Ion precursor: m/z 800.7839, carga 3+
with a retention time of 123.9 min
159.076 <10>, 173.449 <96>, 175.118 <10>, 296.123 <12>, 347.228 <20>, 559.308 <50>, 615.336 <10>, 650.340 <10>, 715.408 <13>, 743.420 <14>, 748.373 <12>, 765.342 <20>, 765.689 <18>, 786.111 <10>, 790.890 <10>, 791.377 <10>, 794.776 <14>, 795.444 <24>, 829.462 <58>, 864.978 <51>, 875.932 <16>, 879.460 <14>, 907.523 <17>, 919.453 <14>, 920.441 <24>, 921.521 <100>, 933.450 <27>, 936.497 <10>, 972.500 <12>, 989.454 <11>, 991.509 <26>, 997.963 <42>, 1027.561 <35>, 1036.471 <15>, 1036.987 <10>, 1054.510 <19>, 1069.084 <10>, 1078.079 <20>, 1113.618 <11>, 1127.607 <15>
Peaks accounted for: y3+ +TVK 347.228; y5+ +PD 559.308; y7+ +AI 743.420; b12++ 715.408; b14++ +ID 829.462; b15++ +A 864.978; b16++ +I 921.521; b18++ +PD 1027.561; b19++ +T 1078.079; b20++ +V 1127.607; b11-NH3++ 650.340; b19-H2O++ 1069.084; prec-H2O+++ 794.776
Best match: VRLYRPFNAQALIDAIPDTVK (0.90)
Chemical formula: C110H178N30O30; Calculated monoisotopic mass: 2399.3325 Da; Error: -1.1 ppm; Intensity explained: 45%; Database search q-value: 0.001

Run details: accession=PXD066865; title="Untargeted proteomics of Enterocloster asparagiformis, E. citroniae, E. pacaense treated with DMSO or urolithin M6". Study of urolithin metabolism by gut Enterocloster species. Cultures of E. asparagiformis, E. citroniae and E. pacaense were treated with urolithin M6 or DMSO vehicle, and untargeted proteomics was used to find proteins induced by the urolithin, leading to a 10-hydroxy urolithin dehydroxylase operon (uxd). Experimental condition: material: cell lysate; treatment: vehicle (DMSO); time: 4 h. Digestion: trypsin. The instrument was Orbitrap Fusion.